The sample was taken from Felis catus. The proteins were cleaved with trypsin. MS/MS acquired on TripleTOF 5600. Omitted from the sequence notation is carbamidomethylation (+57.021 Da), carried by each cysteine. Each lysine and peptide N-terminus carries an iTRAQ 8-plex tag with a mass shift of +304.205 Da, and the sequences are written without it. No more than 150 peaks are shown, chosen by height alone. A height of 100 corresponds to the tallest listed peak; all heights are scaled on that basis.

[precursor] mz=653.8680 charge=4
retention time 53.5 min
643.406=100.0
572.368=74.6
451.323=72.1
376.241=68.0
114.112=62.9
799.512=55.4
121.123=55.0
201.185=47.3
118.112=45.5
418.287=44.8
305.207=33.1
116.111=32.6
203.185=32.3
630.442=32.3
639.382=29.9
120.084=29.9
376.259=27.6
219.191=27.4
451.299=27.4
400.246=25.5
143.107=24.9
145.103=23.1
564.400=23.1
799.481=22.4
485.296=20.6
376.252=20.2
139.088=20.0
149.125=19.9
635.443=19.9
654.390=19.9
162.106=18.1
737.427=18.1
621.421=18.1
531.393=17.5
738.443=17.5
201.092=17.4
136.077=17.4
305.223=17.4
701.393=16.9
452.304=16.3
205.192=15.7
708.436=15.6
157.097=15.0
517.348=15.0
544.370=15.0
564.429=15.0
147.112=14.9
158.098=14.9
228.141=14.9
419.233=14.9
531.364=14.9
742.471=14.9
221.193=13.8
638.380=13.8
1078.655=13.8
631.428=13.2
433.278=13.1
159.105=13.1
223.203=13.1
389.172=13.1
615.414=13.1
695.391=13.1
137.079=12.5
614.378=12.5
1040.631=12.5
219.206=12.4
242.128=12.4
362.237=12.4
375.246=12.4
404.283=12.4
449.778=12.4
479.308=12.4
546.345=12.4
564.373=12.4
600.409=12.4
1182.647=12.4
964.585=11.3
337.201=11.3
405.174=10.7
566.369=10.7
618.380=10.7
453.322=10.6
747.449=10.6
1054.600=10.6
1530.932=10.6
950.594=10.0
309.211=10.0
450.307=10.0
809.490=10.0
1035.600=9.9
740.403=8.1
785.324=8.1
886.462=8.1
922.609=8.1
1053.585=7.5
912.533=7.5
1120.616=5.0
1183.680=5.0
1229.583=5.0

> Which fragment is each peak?
y1 at 451.323 | y2 at 564.400 | y3 at 621.421 | y5 at 809.490 | y8 at 1182.647 | b1 at 376.252 | b3 at 572.368 | b4 at 643.406 | b5 at 742.471 | b6 at 799.512 | b9 at 1040.631 | y7-H2O at 1035.600 | a3 at 544.370 | a4 at 615.414 | tag reporter at 114.112 | tag reporter at 116.111 | tag reporter at 118.112 | tag reporter at 121.123

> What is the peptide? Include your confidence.
APVAVGVAAMSTAEMLTSGLK (almost certain)